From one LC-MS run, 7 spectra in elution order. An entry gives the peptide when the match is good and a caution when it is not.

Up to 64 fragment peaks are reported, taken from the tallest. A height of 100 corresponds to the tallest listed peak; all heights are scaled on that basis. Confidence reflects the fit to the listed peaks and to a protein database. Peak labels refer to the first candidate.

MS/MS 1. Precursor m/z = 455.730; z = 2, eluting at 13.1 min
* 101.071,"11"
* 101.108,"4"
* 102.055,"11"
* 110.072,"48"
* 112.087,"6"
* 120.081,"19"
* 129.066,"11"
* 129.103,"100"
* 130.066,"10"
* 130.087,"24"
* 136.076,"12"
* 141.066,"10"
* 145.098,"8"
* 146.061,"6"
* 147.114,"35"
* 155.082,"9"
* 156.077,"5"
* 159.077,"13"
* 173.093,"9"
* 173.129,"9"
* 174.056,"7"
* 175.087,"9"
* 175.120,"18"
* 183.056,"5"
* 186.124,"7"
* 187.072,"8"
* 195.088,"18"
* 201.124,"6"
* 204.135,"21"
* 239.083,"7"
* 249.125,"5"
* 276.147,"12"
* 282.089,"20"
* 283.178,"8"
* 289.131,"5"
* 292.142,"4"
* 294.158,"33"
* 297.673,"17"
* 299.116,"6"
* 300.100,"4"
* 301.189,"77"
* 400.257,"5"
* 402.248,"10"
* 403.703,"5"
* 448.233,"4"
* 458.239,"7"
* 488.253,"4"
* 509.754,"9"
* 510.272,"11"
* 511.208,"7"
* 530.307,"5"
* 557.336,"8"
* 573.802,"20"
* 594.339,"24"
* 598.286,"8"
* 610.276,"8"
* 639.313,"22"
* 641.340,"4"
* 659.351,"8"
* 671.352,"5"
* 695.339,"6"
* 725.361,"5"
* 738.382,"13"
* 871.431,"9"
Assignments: 147.114 -> y(1)+ +K, 204.135 -> y(2)+ +G, 301.189 -> y(3)+ +P, 400.257 -> y(4)+ +V, 594.339 -> y(6)+ +HG, 297.673 -> y(6)++, 511.208 -> b(4)+, 610.276 -> b(5)+ +V, 129.103 -> y(1)-H2O+, 130.087 -> y(1)-NH3+, 186.124 -> y(2)-H2O+, 283.178 -> y(3)-H2O+, 299.116 -> b(2)-H2O+, 300.100 -> b(2)-NH3+, 289.131 -> a(2)+, 294.158 -> int(HGV), 101.108 -> imm(K), 110.072 -> imm(H)
Possible peptides: {"NW[+15.9949]HGVPGK": "75%"}

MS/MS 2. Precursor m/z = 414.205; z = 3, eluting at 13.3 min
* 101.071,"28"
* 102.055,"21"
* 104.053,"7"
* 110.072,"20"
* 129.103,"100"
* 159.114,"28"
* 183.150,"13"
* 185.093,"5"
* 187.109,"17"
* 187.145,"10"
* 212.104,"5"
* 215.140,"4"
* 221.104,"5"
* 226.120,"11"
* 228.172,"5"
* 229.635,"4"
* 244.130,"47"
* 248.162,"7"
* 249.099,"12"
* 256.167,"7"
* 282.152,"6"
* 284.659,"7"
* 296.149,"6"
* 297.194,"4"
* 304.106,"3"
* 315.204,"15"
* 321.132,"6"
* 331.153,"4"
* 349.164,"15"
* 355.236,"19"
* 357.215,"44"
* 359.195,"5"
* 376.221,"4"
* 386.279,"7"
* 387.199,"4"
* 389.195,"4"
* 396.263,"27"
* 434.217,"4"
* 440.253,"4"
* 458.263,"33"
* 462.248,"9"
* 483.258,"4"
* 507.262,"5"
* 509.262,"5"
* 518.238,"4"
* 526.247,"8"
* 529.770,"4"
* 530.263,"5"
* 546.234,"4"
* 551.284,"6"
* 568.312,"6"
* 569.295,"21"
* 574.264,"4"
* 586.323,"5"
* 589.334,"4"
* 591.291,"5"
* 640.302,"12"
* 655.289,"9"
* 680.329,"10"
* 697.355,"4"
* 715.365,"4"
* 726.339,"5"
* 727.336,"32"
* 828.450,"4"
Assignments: 244.130 -> y(2)+ +N[-17.0265]K, 357.215 -> y(3)+ +L, 458.263 -> y(4)+ +T, 229.635 -> y(4)++, 586.323 -> y(5)+ +Q, 715.365 -> y(6)+ +E, 828.450 -> y(7)+ +L, 483.258 -> y(8)++ +H, 526.247 -> b(4)+, 655.289 -> b(5)+ +E, 129.103 -> y(1)-H2O+, 226.120 -> y(2)-H2O+, 440.253 -> y(4)-H2O+, 568.312 -> y(5)-H2O+, 569.295 -> y(5)-NH3+, 284.659 -> y(5)-H2O++, 697.355 -> y(6)-H2O+, 212.104 -> b(2)-CH4SO+, 349.164 -> b(3)-CH4SO+, 462.248 -> b(4)-CH4SO+, 591.291 -> b(5)-CH4SO+, 101.071 -> imm(Q), 102.055 -> imm(E), 104.053 -> imm(M), 110.072 -> imm(H)
Possible peptides: {"M[+15.9949]QHLEQTLN[-17.0265]K": "75%"}

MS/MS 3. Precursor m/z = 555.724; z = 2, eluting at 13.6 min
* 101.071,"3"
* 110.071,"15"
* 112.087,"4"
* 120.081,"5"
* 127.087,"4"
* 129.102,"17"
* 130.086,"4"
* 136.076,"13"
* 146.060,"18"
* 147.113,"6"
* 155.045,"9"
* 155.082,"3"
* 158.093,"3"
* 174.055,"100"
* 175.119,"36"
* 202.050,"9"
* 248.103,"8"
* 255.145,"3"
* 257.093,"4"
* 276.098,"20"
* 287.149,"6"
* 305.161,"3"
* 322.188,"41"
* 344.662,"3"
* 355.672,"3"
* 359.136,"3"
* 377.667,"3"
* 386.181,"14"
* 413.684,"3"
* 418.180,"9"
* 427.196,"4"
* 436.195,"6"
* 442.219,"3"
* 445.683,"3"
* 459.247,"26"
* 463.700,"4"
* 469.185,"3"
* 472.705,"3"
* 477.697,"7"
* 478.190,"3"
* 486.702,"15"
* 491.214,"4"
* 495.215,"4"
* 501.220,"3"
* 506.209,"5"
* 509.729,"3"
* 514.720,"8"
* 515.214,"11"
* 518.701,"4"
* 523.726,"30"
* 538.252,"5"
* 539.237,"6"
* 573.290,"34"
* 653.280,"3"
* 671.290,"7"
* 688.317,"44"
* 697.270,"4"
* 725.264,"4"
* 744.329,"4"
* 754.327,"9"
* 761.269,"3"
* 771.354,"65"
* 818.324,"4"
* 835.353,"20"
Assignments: 175.119 -> y(1)+ +R, 322.188 -> y(2)+ +F, 459.247 -> y(3)+ +H, 573.290 -> y(4)+ +N, 287.149 -> y(4)++, 688.317 -> y(5)+ +D, 344.662 -> y(5)++, 835.353 -> y(6)+ +M[+15.9949], 418.180 -> y(6)++, 276.098 -> b(2)+ +GW[+31.9898], 158.093 -> y(1)-NH3+, 305.161 -> y(2)-NH3+, 442.219 -> y(3)-NH3+, 671.290 -> y(5)-NH3+, 771.354 -> y(6)-CH4SO+, 818.324 -> y(6)-NH3+, 386.181 -> y(6)-CH4SO++, 518.701 -> y(7)-NH3++, 359.136 -> b(3)-CH4SO+, 725.264 -> b(6)-CH4SO+, 248.103 -> a(2)+, 523.726 -> precursor-CH4SO++, 110.071 -> imm(H), 112.087 -> imm(R-NH3), 120.081 -> imm(F)
Possible peptides: {"GW[+31.9898]M[+15.9949]DNHFR": "90%"}

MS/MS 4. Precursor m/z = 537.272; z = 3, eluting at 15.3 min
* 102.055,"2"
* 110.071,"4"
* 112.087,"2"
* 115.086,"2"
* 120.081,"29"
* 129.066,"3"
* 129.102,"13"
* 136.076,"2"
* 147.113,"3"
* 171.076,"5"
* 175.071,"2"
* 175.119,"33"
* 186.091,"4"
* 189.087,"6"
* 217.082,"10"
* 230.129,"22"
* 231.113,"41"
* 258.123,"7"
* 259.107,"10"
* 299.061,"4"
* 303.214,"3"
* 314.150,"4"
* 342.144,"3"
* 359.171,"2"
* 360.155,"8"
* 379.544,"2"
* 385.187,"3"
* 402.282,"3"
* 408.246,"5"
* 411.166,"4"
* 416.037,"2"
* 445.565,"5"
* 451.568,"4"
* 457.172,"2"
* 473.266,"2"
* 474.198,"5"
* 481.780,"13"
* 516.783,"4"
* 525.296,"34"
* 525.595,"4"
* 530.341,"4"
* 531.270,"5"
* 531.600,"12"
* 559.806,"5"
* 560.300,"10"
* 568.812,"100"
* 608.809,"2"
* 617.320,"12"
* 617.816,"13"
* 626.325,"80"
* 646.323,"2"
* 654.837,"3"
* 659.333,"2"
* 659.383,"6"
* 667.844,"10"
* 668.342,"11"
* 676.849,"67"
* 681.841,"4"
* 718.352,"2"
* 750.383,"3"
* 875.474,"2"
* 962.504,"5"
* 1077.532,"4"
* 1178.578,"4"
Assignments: none made
Possible peptides: none found

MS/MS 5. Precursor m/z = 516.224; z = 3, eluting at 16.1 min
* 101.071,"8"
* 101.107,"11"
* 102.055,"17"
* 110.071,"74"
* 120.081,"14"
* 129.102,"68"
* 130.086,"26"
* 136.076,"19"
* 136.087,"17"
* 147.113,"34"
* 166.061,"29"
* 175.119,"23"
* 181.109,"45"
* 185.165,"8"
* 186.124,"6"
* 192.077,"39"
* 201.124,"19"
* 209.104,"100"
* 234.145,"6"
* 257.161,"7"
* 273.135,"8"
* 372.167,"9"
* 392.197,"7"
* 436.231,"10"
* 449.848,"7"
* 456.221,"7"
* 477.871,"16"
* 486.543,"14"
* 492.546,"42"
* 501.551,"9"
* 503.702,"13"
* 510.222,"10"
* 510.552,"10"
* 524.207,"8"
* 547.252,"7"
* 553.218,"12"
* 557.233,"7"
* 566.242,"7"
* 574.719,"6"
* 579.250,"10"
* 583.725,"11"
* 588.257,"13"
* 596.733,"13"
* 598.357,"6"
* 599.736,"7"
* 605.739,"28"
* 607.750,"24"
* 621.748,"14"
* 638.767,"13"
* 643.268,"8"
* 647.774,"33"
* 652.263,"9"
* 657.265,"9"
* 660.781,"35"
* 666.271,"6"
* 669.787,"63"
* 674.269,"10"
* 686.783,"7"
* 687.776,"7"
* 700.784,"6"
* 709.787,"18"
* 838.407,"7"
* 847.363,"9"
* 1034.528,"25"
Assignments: none made
Possible peptides: unidentified

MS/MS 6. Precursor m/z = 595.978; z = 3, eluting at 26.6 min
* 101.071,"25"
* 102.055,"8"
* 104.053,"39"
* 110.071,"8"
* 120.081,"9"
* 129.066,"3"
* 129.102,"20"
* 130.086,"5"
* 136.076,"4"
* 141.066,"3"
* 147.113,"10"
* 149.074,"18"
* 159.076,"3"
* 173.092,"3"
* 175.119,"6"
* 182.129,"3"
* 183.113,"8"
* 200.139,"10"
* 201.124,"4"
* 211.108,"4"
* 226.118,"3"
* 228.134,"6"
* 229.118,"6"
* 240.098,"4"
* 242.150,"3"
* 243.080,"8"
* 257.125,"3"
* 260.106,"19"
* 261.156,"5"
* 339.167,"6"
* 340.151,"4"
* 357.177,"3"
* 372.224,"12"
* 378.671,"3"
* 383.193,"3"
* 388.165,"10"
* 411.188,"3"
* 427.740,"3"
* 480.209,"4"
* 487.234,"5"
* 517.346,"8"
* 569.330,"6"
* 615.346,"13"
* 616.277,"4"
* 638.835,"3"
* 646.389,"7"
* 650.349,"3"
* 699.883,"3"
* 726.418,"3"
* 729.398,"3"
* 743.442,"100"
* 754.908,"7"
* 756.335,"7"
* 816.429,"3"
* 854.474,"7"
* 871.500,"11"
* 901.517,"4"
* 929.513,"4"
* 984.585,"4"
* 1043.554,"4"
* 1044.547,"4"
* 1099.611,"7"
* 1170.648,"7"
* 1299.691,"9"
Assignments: 147.113 -> y(1)+ +K, 517.346 -> y(4)+ +TLR, 646.389 -> y(5)+ +E, 743.442 -> y(6)+ +P, 372.224 -> y(6)++, 871.500 -> y(7)+ +Q, 984.585 -> y(8)+ +L, 1099.611 -> y(9)+ +S[+27.9949], 1170.648 -> y(10)+ +A, 1299.691 -> y(11)+ +E, 650.349 -> y(11)++, 699.883 -> y(12)++ +V, 260.106 -> b(2)+ +MQ, 388.165 -> b(3)+ +Q, 487.234 -> b(4)+ +V, 616.277 -> b(5)+ +E, 129.102 -> y(1)-H2O+, 130.086 -> y(1)-NH3+, 200.139 -> y(3)-NH3++, 726.418 -> y(6)-NH3+, 854.474 -> y(7)-NH3+, 427.740 -> y(7)-NH3++, 754.908 -> y(13)-H2O++, 243.080 -> b(2)-NH3+, 201.124 -> int(VE-CO), 211.108 -> int(VE-H2O), 226.118 -> int(QP), 228.134 -> int(QV), 229.118 -> int(VE), 242.150 -> int(LQ), 257.125 -> int(QQ), 339.167 -> int(QVE-H2O), 357.177 -> int(QVE), 101.071 -> imm(Q), 102.055 -> imm(E), 104.053 -> imm(M)
Possible peptides: {"MQQVEAS[+27.9949]LQPETLRK": "90%"}

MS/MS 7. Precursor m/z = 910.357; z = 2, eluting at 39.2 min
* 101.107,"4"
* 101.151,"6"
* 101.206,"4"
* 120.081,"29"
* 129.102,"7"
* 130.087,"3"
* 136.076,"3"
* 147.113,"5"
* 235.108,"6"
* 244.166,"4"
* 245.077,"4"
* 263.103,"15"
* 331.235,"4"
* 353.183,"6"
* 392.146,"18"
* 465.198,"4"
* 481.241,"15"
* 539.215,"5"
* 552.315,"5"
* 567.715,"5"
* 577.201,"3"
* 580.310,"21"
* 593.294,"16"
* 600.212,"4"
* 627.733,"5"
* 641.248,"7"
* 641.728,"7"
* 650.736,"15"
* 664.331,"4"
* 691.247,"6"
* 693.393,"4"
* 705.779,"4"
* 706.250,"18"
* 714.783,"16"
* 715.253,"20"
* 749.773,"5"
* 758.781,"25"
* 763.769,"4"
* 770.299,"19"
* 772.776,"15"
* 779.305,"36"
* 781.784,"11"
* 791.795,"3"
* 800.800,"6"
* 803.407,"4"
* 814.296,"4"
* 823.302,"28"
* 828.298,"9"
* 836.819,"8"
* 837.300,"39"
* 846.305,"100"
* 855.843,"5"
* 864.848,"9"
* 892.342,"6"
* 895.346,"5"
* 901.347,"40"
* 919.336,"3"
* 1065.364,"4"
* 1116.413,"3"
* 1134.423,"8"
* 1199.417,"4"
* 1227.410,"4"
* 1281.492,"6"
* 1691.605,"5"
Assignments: none made
Possible peptides: unidentified

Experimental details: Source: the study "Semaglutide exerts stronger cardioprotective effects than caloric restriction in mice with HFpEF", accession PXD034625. Species of origin: Mus musculus. Conditions of this sample: material: blood plasma. Digested with trypsin. How were the ions fragmented? By HCD.